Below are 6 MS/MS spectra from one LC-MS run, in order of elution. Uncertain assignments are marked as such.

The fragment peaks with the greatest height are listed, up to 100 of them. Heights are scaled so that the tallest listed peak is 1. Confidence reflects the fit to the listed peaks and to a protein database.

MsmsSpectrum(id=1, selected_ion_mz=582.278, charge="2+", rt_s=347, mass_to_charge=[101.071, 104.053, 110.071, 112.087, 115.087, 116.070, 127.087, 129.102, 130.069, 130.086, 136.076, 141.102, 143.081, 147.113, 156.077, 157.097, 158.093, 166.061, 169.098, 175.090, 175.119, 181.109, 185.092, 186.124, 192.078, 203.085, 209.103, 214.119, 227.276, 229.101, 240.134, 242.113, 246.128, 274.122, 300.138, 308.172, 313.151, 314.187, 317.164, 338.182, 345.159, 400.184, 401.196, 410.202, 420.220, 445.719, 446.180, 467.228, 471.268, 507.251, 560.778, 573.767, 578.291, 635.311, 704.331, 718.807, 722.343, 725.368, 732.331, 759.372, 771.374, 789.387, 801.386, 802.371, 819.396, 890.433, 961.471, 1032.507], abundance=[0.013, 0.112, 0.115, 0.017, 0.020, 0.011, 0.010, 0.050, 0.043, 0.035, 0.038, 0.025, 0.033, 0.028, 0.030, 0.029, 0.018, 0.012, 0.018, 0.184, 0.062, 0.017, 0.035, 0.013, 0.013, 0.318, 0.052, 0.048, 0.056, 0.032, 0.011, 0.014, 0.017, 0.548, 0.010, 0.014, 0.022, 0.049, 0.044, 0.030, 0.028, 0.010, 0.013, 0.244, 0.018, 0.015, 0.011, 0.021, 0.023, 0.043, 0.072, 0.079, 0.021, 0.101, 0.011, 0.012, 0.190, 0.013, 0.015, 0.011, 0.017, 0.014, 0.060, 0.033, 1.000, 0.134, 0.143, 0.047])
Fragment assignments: 175.12 [y1], 420.22 [y4], 507.25 [y5], 578.29 [y6], 635.31 [y7], 722.34 [y8], 819.40 [y9], 410.20 [y9²⁺], 890.43 [y10], 445.72 [y10²⁺], 961.47 [y11], 1032.51 [y12], 203.09 [b2], 274.12 [b3], 345.16 [b4], 158.09 [y1-NH3], 704.33 [y8-H2O], 801.39 [y9-H2O], 802.37 [y9-NH3], 401.20 [y9-H2O²⁺], 175.09 [a2], 246.13 [a3], 317.16 [a4], 573.77 [p-NH3²⁺], 115.09 [int. AA-CO], 141.10 [int. AP-CO], 143.08 [int. AA], 157.10 [int. PS-CO], 169.10 [int. AP], 185.09 [int. PS], 214.12 [int. AAA], 240.13 [int. AAP], 242.11 [int. PSG], 313.15 [int. APSG], 400.18 [int. PSGAS], 104.05 [imm. M], 112.09 [imm. R-NH3]
Assignment: MAAAPSGASTGSR
Reliability: very strong, 99%

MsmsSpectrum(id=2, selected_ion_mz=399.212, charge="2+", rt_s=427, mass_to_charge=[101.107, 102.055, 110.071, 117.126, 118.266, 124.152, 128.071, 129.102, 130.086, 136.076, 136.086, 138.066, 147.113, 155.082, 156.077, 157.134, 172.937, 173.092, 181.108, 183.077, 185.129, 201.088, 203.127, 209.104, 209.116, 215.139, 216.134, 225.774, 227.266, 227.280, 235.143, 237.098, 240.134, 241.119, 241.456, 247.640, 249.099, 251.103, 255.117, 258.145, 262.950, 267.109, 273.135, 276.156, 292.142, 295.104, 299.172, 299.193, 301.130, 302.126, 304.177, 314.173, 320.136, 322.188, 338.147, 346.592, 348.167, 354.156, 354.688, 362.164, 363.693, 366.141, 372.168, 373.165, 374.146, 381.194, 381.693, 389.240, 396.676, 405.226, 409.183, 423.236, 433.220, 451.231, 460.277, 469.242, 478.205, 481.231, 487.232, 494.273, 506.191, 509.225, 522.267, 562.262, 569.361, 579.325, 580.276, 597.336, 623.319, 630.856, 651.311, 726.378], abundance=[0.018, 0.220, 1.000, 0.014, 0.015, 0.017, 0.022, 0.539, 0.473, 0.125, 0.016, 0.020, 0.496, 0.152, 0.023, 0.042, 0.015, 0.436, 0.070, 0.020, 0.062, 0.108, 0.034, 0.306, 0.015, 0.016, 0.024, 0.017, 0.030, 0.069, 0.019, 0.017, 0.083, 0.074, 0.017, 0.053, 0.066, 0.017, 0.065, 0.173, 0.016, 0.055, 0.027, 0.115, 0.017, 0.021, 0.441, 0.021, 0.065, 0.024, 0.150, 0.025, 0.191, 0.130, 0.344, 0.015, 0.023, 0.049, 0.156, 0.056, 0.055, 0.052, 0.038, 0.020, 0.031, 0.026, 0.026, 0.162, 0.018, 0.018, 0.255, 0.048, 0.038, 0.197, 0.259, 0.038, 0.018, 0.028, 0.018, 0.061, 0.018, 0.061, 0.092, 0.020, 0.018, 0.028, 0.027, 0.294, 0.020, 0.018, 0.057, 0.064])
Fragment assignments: 147.11 [y1], 276.16 [y2], 389.24 [y3], 460.28 [y4], 597.34 [y5], 299.17 [y5²⁺], 726.38 [y6], 363.69 [y6²⁺], 201.09 [b2], 338.15 [b3], 409.18 [b4], 522.27 [b5], 651.31 [b6], 129.10 [y1-H2O], 130.09 [y1-NH3], 258.15 [y2-H2O], 579.33 [y5-H2O], 354.69 [y6-H2O²⁺], 183.08 [b2-H2O], 320.14 [b3-H2O], 173.09 [a2], 494.27 [a5], 623.32 [a6], 157.13 [int. AL-CO], 181.11 [int. HA-CO], 185.13 [int. AL], 209.10 [int. HA], 249.10 [int. EH-H2O], 267.11 [int. EH], 314.17 [int. ALE], 322.19 [int. HAL], 451.23 [int. EHAL], 101.11 [imm. K], 102.06 [imm. E], 110.07 [imm. H]
Assignment: AEHALEK
Reliability: very strong, 99%

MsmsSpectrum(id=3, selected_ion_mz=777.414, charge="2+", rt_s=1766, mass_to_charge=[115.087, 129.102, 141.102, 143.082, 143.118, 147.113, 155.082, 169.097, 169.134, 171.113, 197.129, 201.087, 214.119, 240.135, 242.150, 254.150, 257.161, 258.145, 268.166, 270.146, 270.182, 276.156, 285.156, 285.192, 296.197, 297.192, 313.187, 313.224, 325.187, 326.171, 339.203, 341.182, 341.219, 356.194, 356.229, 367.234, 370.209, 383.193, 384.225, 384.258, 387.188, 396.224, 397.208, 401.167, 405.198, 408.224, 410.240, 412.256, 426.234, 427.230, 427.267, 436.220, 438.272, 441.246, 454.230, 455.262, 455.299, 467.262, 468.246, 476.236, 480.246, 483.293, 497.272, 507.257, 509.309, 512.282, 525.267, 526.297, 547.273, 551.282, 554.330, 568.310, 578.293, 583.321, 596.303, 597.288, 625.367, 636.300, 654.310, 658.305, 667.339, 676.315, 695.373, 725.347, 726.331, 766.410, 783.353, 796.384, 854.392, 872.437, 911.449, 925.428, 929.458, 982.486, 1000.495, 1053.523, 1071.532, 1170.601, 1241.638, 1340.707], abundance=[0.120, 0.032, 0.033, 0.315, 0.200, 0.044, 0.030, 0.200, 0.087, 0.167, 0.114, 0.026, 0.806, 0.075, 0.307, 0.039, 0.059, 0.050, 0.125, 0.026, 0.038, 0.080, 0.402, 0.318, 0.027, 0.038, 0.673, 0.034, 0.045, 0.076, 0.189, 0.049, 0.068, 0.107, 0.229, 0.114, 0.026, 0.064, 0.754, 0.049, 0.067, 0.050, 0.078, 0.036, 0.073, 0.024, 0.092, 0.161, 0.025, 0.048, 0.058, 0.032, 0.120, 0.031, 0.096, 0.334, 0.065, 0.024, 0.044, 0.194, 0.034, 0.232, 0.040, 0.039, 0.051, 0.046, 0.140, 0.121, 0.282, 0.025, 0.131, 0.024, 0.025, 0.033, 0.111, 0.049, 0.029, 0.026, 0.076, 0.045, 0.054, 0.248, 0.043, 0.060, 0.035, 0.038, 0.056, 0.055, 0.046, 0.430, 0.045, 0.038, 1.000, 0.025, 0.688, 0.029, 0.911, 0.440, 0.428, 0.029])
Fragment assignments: 147.11 [y1], 276.16 [y2], 405.20 [y3], 476.24 [y4], 547.27 [y5], 676.32 [y6], 872.44 [y8], 929.46 [y9], 1000.50 [y10], 1071.53 [y11], 1170.60 [y12], 1241.64 [y13], 1340.71 [y14], 143.08 [b2], 214.12 [b3], 313.19 [b4], 384.23 [b5], 483.29 [b6], 554.33 [b7], 625.37 [b8], 129.10 [y1-H2O], 258.15 [y2-H2O], 387.19 [y3-H2O], 658.31 [y6-H2O], 911.45 [y9-H2O], 982.49 [y10-H2O], 1053.52 [y11-H2O], 115.09 [a2], 285.19 [a4], 356.23 [a5], 455.30 [a6], 143.12 [int. AV-CO], 155.08 [int. GP], 169.13 [int. PV-CO], 171.11 [int. AV], 197.13 [int. PV], 201.09 [int. EA], 242.15 [int. AAV], 254.15 [int. GPV], 270.18 [int. VAV], 325.19 [int. AGPV], 326.17 [int. PVE], 341.22 [int. AVAV], 383.19 [int. GPVE], 397.21 [int. PVEA], 401.17 [int. EAAE], 468.25 [int. PVEAA], 597.29 [int. PVEAAE]
Assignment: AAAVAVAAGPVEAAEEK
Reliability: very strong, 99%

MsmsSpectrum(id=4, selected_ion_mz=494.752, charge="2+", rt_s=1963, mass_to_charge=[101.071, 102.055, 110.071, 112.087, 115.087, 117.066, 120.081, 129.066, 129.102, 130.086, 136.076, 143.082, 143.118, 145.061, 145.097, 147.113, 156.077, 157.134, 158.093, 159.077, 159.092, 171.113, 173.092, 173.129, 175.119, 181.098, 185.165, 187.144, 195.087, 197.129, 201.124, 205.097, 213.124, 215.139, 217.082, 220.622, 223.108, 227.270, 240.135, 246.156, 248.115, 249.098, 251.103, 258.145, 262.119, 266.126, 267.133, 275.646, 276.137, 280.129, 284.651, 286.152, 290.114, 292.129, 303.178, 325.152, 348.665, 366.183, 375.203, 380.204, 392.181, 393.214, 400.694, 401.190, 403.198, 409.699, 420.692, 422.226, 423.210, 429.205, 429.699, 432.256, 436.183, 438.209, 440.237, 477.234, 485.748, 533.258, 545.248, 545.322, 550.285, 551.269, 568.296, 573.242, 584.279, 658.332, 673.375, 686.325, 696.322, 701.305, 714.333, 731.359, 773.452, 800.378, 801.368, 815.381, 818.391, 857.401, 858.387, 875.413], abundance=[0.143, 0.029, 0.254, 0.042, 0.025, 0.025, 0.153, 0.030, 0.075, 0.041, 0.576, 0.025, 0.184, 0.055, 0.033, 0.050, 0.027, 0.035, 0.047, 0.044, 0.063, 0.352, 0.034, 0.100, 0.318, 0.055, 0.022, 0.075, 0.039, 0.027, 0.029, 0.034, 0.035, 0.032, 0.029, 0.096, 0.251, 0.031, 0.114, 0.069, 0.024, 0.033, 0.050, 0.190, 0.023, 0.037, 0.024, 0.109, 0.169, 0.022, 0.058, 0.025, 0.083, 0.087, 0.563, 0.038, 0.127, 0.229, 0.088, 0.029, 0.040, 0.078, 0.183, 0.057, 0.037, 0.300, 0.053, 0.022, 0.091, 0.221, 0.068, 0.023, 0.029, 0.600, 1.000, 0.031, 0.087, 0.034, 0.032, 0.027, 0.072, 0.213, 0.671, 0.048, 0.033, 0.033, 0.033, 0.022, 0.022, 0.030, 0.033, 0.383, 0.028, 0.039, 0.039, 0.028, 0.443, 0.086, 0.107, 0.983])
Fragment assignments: 175.12 [y1], 246.16 [y2], 303.18 [y3], 440.24 [y4], 220.62 [y4²⁺], 568.30 [y5], 284.65 [y5²⁺], 731.36 [y6], 366.18 [y6²⁺], 818.39 [y7], 409.70 [y7²⁺], 875.41 [y8], 438.21 [y8²⁺], 171.11 [b2], 258.15 [b3], 686.33 [b6], 158.09 [y1-NH3], 286.15 [y3-NH3], 422.23 [y4-H2O], 423.21 [y4-NH3], 551.27 [y5-NH3], 276.14 [y5-NH3²⁺], 714.33 [y6-NH3], 800.38 [y7-H2O], 801.37 [y7-NH3], 400.69 [y7-H2O²⁺], 401.19 [y7-NH3²⁺], 857.40 [y8-H2O], 858.39 [y8-NH3], 429.21 [y8-H2O²⁺], 429.70 [y8-NH3²⁺], 240.14 [b3-H2O], 403.20 [b4-H2O], 143.12 [a2], 658.33 [a6], 485.75 [p-H2O²⁺], 117.07 [int. GS-CO], 129.07 [int. GA], 145.06 [int. GS], 195.09 [int. HG], 223.11 [int. SY-CO], 251.10 [int. SY], 266.13 [int. QH], 292.13 [int. YQ], 436.18 [int. GSYQ], 101.07 [imm. Q], 110.07 [imm. H], 112.09 [imm. R-NH3], 136.08 [imm. Y]
Assignment: LGSYQHGAR
Reliability: very strong, 99%

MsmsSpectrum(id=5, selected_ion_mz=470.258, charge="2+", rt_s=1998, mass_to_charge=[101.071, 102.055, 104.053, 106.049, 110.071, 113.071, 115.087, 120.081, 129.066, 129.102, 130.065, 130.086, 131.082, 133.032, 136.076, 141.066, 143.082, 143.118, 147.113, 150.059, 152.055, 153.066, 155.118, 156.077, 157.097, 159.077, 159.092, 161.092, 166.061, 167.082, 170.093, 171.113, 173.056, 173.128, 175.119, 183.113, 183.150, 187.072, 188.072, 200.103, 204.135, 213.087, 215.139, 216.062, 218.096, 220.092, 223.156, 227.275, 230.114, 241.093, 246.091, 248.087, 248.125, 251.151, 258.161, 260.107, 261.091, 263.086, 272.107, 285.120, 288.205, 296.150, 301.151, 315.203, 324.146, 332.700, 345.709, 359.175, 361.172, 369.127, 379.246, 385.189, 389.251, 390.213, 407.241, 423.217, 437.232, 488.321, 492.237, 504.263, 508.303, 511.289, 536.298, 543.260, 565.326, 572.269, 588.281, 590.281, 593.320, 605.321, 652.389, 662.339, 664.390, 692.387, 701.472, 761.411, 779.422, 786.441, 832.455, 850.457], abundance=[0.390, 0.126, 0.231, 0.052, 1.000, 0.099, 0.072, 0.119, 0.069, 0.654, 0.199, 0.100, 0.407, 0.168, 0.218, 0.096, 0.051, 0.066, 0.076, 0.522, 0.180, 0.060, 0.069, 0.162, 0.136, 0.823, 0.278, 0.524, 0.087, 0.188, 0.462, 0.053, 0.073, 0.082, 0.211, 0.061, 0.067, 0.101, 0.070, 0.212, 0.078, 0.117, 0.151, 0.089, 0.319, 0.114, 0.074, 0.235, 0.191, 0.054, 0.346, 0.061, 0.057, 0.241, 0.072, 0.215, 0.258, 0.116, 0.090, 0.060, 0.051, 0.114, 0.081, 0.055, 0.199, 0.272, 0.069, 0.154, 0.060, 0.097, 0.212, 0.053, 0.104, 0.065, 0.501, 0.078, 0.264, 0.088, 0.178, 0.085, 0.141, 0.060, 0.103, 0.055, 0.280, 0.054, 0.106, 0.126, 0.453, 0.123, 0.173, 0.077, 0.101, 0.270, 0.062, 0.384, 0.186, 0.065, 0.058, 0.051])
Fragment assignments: 161.09 [y2], 248.13 [y3], 157.10 [b2], 407.24 [b4], 593.32 [b5], 692.39 [b6], 779.42 [b7], 390.21 [b7²⁺], 850.46 [b8], 143.08 [y2-H2O], 230.11 [y3-H2O], 761.41 [b7-H2O], 832.46 [b8-H2O], 129.10 [a2], 379.25 [a4], 565.33 [a5], 664.39 [a6], 423.22 [int. HWV], 437.23 [int. IHW], 536.30 [int. VIHW], 110.07 [imm. H], 159.09 [imm. W]
Assignment: GVIHWVSAA
Reliability: very strong, 99%

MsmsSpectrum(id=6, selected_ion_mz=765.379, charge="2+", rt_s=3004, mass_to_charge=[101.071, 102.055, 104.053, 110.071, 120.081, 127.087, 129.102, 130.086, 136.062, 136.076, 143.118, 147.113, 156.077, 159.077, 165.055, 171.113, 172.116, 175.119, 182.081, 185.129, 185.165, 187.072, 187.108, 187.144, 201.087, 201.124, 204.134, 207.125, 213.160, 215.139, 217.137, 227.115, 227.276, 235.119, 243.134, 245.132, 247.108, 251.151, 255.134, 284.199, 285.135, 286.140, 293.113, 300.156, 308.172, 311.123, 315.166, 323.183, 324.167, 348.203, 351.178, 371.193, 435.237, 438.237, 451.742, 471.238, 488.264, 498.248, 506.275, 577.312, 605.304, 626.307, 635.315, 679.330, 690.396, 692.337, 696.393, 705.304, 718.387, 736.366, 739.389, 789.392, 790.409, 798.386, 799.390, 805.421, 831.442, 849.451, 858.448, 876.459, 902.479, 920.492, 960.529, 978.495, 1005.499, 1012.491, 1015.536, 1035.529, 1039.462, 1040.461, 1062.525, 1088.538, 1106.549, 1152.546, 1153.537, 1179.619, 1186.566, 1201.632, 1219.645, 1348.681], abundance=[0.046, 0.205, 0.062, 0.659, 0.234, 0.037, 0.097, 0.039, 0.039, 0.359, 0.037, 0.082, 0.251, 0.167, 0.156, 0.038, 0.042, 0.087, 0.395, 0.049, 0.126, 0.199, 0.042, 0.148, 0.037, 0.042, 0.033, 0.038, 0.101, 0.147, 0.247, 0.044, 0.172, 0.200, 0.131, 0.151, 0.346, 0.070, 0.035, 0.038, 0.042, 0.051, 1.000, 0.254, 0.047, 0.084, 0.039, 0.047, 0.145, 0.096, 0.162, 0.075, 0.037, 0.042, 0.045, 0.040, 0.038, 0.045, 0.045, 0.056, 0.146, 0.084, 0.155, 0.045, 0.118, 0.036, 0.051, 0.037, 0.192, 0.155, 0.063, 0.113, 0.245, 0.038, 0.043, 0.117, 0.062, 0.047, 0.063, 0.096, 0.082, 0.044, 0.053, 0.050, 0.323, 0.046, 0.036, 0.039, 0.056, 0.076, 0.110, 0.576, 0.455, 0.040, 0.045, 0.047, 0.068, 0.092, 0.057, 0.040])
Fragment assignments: 182.08 [y1], 311.12 [y2], 187.07 [b2], 300.16 [b3], 371.19 [b4], 605.30 [b6], 718.39 [b7], 805.42 [b8], 876.46 [b9], 1005.50 [b10], 1106.55 [b11], 1219.65 [b12], 1348.68 [b13], 293.11 [y2-H2O], 858.45 [b9-H2O], 1088.54 [b11-H2O], 1201.63 [b12-H2O], 159.08 [a2], 577.31 [a6], 690.40 [a7], 185.13 [int. AL], 187.14 [int. TI-CO], 201.09 [int. AE], 201.12 [int. IS], 207.13 [int. PH-CO], 215.14 [int. TI], 235.12 [int. PH], 243.13 [int. IE], 251.15 [int. HI], 348.20 [int. PHI], 435.24 [int. PHIS], 506.28 [int. PHISA], 635.32 [int. PHISAE], 102.06 [imm. E], 110.07 [imm. H], 136.08 [imm. Y]
Assignment: DALAPHISAETIEY
Reliability: weak, 50%
Other candidates: DALAPHISAETLEY (weak, 50%)
The sequence fits with Ile and with Leu.

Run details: The proteins underwent trypsin digestion. Fragmentation type: HCD.